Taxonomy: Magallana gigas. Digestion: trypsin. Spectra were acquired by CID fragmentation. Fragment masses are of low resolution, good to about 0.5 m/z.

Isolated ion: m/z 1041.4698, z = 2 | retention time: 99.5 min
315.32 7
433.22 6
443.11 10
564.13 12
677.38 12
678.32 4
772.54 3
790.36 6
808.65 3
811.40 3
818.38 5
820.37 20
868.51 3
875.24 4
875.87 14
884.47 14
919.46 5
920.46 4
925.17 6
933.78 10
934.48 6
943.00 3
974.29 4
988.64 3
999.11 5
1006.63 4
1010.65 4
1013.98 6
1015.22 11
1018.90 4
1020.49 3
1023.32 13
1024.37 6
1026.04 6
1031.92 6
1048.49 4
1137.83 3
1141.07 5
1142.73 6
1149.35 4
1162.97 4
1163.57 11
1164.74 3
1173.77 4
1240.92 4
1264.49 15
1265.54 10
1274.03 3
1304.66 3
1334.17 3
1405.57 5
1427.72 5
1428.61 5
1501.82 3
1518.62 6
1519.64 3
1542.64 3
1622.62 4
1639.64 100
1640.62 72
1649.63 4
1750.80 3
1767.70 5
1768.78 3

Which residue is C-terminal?
R, arginine.

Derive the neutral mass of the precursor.
With 1.00728 as the proton mass, (m/z − 1.00728) × 2 = 2080.925 Da.

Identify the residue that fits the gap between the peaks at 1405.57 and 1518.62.
Observed difference: 113.05. Matching residue: leucine or isoleucine (L/I). Residue mass: 113.08.

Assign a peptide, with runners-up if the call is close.
SQVQPDYTDEELLMEER
ID confidence: 99%

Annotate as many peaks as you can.
1639.64 (y13); 1640.62 (y13 isotope); 820.37 (y13++); 1264.49 (y10); 875.87 (y14-H2O++ or y14-NH3++); 884.47 (y14++); 677.38 (y5); 564.13 (y4); 1163.57 (y9 or b10); 933.78 (y15++); 443.11 (b4); 1265.54 (y10 isotope); 315.32 (b3); 1518.62 (b13); 433.22 (y3); 1767.70 (y14); 1428.61 (y11 isotope); 1427.72 (y11); 1405.57 (b12); 818.38 (b7); 1048.49 (y8); 678.32 (y5 isotope); 1649.63 (b14); 1622.62 (y13-NH3); 1768.78 (y14 isotope); 1542.64 (y12); 1519.64 (b13 isotope)

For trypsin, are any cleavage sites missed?
No site was missed.

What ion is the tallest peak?
The peak at m/z 1639.64 is y13: the last 13 residues (PDYTDEELLMEER), charge 1+.